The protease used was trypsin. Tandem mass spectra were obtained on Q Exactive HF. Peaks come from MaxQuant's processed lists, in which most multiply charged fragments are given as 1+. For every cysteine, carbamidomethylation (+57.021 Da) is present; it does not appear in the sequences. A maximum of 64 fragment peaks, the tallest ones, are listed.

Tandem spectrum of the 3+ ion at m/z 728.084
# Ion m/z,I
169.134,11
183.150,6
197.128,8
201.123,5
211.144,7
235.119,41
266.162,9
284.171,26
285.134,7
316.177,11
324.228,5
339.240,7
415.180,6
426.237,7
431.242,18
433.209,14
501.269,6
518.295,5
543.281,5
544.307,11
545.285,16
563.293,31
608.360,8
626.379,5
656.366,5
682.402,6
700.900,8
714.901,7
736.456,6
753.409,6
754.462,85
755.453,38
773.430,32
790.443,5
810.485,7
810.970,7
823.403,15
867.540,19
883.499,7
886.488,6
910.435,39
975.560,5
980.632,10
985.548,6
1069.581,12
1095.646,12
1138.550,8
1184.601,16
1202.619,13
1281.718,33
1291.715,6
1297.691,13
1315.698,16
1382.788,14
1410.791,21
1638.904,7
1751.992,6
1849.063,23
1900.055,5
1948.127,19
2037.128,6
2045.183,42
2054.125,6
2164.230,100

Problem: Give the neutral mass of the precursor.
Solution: The calculation (m/z − 1.00728) × 3 returns 2181.230 Da.

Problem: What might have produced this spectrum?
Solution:
#1 HPVTGAPLKGEDLIPLIFHK (confidence 99%)

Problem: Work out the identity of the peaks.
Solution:
* 284.171 = y2
* 431.242 = y3
* 754.462 = y6
* 867.540 = y7
* 980.632 = y8
* 1095.646 = y9
* 1281.718 = y11
* 810.485 = y14²⁺
* 1849.063 = y17
* 1948.127 = y18
* 2045.183 = y19
* 682.402 = y19³⁺
* 235.119 = b2
* 563.293 = b6
* 773.430 = b8
* 544.307 = b11²⁺
* 1202.619 = b12
* 1315.698 = b13
* 714.901 = b14²⁺
* 1638.904 = b16
* 1751.992 = b17
* 266.162 = y2-H2O
* 316.177 = b3-H2O
* 545.285 = b6-H2O
* 1069.581 = b11-H2O
* 1184.601 = b12-H2O
* 1297.691 = b13-H2O
* 1410.791 = b14-H2O
* 810.970 = b16-H2O²⁺
* 169.134 = int. PV-CO
* 183.150 = int. PL-CO
* 197.128 = int. PV
* 201.123 = int. VT
* 211.144 = int. PL
* 285.134 = int. FH
* 324.228 = int. LIP
* 339.240 = int. PLK
* 415.180 = int. GEDL
* 426.237 = int. PVTGA
* 608.360 = int. PLIFH